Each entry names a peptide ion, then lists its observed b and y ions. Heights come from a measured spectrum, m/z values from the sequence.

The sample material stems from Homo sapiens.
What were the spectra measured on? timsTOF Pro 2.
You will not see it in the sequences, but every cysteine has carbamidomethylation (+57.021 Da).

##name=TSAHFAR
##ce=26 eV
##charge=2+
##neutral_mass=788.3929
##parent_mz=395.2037
393.224;702[y3] 530.283;554[y4] 544.251;504[b5] 601.320;583[y5] 688.353;999[y6]
//

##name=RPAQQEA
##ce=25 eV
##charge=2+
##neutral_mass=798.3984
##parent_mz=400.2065
254.161;169[b2] 325.198;615[b3] 453.257;922[b4] 581.315;999[b5] 710.358;184[b6]
//

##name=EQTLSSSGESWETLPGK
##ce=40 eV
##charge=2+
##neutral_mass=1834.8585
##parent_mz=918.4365
258.108;999[b2] 301.187;795[y3] 359.156;530[b3] 414.271;693[y4] 472.240;856[b4]
515.319;285[y5] 559.272;734[b5] 644.361;816[y6] 733.336;836[b7] 917.473;224[y8]
1103.537;795[y10]
//

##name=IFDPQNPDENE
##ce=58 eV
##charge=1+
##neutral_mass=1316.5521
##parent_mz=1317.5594
376.187;518[b3] 473.239;123[b4] 601.298;296[b5] 603.226;888[y5] 715.341;592[b6]
717.269;493[y6] 812.394;542[b7] 845.327;296[y7] 927.421;444[b8] 942.380;999[y8]
1056.463;604[b9] 1057.407;247[y9]
//

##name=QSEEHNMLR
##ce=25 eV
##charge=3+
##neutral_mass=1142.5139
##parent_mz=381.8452
288.203;263[y2] 335.676;360[y5^2] 363.146;57[b6^2] 400.198;247[y6^2] 419.243;278[y3]
508.235;386[y8^2] 533.286;999[y4] 670.345;57[y5] 799.388;62[y6] 928.431;57[y7]
//

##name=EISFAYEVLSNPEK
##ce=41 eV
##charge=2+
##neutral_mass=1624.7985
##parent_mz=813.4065
243.134;488[b2] 330.166;611[b3] 373.208;477[y3] 477.234;511[b4] 487.251;999[y4]
548.271;655[b5] 574.283;599[y5] 687.367;366[y6] 711.335;400[b6] 786.436;666[y7]
840.377;255[b7] 915.478;710[y8] 1078.542;111[y9] 1149.579;133[y10] 1296.647;377[y11]
//

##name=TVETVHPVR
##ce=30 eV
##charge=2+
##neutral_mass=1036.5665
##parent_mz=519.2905
201.123;580[b2] 330.166;999[b3] 371.240;961[y3] 431.214;599[b4] 508.299;894[y4]
530.282;371[b5] 607.367;238[y5] 667.341;428[b6] 708.415;676[y6] 837.458;552[y7]
863.462;200[b8]
//

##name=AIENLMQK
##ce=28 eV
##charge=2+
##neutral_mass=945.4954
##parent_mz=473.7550
275.171;69[y2] 314.171;61[b3] 406.212;556[y3] 428.214;66[b4] 519.296;446[y4]
541.298;59[b5] 633.339;428[y5] 762.381;999[y6] 875.466;61[y7]
//

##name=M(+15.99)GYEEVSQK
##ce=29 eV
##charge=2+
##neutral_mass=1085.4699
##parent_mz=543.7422
205.064;697[b2] 275.171;395[y2] 362.203;500[y3] 368.127;999[b3] 461.272;314[y4]
497.170;511[b4] 590.314;488[y5] 626.213;349[b5] 719.357;441[y6] 812.313;267[b7]
882.420;534[y7] 939.442;139[y8]
//

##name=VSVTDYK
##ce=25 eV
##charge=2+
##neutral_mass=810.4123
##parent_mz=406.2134
310.176;905[y2] 387.224;151[b4] 425.203;245[y3] 526.251;785[y4] 625.319;609[y5]
712.351;999[y6]
//

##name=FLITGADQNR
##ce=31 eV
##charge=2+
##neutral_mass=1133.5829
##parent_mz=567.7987
261.160;354[b2] 289.162;187[y2] 374.244;78[b3] 417.220;244[y3] 475.292;123[b4]
532.247;225[y4] 532.313;29[b5] 603.284;155[y5] 660.306;568[y6] 761.354;999[y7]
874.438;388[y8] 987.522;96[y9]
//